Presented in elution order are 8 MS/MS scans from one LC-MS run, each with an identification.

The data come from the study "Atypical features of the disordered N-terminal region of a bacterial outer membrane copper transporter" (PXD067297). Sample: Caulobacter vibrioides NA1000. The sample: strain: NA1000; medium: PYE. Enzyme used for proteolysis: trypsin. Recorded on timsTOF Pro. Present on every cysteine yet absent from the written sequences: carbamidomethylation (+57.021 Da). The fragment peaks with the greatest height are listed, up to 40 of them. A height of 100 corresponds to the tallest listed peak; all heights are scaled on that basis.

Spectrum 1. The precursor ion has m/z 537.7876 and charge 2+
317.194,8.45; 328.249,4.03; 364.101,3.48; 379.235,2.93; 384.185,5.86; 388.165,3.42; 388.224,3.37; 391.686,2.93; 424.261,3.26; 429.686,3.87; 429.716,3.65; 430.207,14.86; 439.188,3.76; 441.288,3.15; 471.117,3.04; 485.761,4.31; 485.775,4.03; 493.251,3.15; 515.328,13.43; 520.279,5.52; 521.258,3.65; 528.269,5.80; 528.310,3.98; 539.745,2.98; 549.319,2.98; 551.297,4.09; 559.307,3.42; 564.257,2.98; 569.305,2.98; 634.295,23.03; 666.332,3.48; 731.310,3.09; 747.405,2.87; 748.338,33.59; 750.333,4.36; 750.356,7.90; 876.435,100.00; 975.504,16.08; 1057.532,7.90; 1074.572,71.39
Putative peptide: VVKNDMAAAR
Match probability: 99%
Error: -4.2 ppm; Cleavages seen: 6 of 9
Peak labels: 317.194 y3; 388.224 y4; 634.295 y6; 748.338 y7; 876.435 y8; 975.504 y9; 441.288 b4; 731.310 y7-NH3; 429.716 y8-H2O(2+); 430.207 y8-NH3(2+); 424.261 b4-NH3; 1074.572 prec

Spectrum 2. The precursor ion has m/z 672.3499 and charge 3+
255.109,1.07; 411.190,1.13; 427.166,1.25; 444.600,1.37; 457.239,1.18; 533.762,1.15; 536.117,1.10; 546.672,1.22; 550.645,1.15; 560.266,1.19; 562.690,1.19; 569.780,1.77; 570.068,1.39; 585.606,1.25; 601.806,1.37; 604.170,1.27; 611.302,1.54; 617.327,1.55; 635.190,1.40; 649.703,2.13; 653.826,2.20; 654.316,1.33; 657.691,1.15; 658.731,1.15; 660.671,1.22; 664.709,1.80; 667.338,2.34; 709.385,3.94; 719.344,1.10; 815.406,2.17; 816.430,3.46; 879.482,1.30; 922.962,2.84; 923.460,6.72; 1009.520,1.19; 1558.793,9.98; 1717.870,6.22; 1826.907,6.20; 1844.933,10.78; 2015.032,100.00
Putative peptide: AVQSAGGKNHGEAVFSTGVAK
Match probability: 90%
Error: +2.3 ppm; Cleavages seen: 6 of 20
Peak labels: 709.385 y7; 879.482 y9; 601.806 y12(2+); 1558.793 y16; 815.406 y17(2+); 1844.933 y19; 922.962 y19(2+); 457.239 b5; 653.826 b14(2+); 1826.907 y19-H2O; 560.266 b12-NH3(2+); 2015.032 prec

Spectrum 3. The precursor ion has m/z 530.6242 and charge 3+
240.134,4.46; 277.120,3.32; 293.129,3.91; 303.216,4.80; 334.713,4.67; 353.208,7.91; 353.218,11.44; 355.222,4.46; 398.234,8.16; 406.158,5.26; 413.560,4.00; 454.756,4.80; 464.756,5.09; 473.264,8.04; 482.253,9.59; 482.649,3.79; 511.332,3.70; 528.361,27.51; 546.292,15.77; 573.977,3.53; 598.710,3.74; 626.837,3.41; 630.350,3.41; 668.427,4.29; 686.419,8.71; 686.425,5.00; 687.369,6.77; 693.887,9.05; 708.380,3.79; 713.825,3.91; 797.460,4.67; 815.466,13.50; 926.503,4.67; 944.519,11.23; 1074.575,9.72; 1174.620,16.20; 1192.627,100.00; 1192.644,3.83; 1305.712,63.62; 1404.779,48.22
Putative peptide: ANVLTFEEGTPKRK
Match probability: 99%
Error: -4.1 ppm; Cleavages seen: 9 of 13
Peak labels: 303.216 y2; 528.361 y4; 686.425 y6; 815.466 y7; 944.519 y8; 546.292 y9(2+); 1192.627 y10; 1305.712 y11; 1404.779 y12; 398.234 b4; 511.332 y4-NH3; 668.427 y6-H2O; 334.713 y6-H2O(2+); 797.460 y7-H2O; 926.503 y8-H2O; 1074.575 y9-NH3; 1174.620 y10-H2O; 693.887 y12-H2O(2+); 482.253 b5-NH3; 406.158 int(FEE)

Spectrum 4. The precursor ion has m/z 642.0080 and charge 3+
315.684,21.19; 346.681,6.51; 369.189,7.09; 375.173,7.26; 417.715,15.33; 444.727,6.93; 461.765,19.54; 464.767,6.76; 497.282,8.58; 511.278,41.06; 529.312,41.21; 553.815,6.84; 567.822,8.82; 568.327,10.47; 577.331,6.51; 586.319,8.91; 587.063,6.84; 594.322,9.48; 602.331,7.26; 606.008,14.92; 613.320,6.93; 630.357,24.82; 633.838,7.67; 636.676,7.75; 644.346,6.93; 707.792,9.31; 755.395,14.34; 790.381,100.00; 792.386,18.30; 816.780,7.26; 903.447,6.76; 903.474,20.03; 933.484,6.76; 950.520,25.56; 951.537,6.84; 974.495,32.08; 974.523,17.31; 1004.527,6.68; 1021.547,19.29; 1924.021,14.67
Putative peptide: GNAVRQQPVALCTPGVTR
Match probability: 90%
Error: -4.5 ppm; Cleavages seen: 5 of 17
Peak labels: 529.312 y5; 630.357 y6; 315.684 y6(2+); 790.381 y7; 903.474 y8; 974.495 y9; 950.520 b9; 1021.547 b10; 511.278 b10(2+); 567.822 b11(2+); 613.320 y6-NH3; 369.189 b7-NH3(2+); 417.715 b8-NH3(2+); 933.484 b9-NH3; 1004.527 b10-NH3; 1924.021 prec; 568.327 b11(2+) iso1

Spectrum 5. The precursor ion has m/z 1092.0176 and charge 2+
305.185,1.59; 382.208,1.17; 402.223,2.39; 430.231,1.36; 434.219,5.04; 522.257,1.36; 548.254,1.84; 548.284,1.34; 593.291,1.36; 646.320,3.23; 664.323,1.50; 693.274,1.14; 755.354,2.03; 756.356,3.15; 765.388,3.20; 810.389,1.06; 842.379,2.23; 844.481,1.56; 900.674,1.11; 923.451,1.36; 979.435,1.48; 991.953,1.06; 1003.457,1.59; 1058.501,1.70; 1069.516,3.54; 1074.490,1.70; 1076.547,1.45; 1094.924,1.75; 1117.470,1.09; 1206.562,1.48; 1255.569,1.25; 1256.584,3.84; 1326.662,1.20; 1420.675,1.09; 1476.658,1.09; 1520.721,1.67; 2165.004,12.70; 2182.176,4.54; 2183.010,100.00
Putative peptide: ALTGSYATYDAQVSTGYETGK
Match probability: 90%
Error: +6.4 ppm; Cleavages seen: 10 of 20
Peak labels: 305.185 y3; 434.219 y4; 755.354 y7; 842.379 y8; 1069.516 y10; 1255.569 y12; 430.231 b5; 593.291 b6; 664.323 b7; 765.388 b8; 923.451 y9-H2O; 646.320 b7-H2O; 2183.010 prec

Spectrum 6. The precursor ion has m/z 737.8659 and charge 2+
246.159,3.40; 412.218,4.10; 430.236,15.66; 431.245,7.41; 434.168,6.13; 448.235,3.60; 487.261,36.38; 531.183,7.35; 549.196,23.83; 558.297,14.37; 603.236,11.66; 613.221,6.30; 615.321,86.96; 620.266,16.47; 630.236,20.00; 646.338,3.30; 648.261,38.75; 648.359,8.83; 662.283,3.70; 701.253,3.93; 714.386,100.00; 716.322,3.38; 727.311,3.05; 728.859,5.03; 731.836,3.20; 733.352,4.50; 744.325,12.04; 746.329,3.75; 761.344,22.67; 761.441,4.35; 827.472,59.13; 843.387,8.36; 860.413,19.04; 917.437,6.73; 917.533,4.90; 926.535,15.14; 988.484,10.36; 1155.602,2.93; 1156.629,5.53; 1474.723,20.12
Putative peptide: DGFNDVIVGAGPSAR
Match probability: 99%
Error: -2.7 ppm; Cleavages seen: 10 of 14
Peak labels: 246.159 y2; 430.236 y4; 487.261 y5; 558.297 y6; 615.321 y7; 714.386 y8; 827.472 y9; 926.535 y10; 1155.602 y12; 434.168 b4; 549.196 b5; 648.261 b6; 761.344 b7; 860.413 b8; 917.437 b9; 988.484 b10; 531.183 b5-H2O; 744.325 b7-NH3; 843.387 b8-NH3; 620.266 a6; 733.352 a7; 728.859 prec-H2O(2+); 1474.723 prec

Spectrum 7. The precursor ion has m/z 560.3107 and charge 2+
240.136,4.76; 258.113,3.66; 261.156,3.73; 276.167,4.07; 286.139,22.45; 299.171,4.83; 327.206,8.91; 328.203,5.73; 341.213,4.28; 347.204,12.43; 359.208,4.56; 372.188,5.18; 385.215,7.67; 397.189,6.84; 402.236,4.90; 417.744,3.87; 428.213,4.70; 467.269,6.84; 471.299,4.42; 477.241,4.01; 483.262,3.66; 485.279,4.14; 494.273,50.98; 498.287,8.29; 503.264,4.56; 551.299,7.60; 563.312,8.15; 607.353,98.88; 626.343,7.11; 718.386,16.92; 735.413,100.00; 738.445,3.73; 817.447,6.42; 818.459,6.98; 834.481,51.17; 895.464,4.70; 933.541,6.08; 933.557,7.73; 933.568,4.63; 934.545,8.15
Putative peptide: GEVVQLFATR
Match probability: 99%
Error: -1.4 ppm; Cleavages seen: 7 of 9
Peak labels: 276.167 y2; 347.204 y3; 494.273 y4; 607.353 y5; 735.413 y6; 834.481 y7; 417.744 y7(2+); 933.557 y8; 286.139 b3; 385.215 b4; 626.343 b6; 477.241 y4-NH3; 718.386 y6-NH3; 359.208 y6-H2O(2+); 817.447 y7-NH3; 551.299 prec-H2O(2+)

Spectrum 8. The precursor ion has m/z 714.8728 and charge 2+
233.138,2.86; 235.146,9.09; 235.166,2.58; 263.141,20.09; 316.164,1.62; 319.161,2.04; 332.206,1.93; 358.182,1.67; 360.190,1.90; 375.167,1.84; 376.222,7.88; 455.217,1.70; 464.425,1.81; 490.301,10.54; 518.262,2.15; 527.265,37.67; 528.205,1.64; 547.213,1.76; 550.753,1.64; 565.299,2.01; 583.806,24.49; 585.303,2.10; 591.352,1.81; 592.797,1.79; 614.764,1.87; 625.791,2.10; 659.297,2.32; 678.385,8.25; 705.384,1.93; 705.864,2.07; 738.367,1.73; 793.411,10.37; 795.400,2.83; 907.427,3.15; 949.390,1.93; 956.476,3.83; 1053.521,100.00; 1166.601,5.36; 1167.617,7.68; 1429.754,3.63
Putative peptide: YVIPYDSTPFVK
Match probability: 99%
Error: -1.8 ppm; Cleavages seen: 7 of 11
Peak labels: 490.301 y4; 591.352 y5; 678.385 y6; 793.411 y7; 956.476 y8; 1053.521 y9; 527.265 y9(2+); 1166.601 y10; 583.806 y10(2+); 263.141 b2; 376.222 b3; 518.262 y9-H2O(2+); 235.146 a2; 705.864 prec-H2O(2+)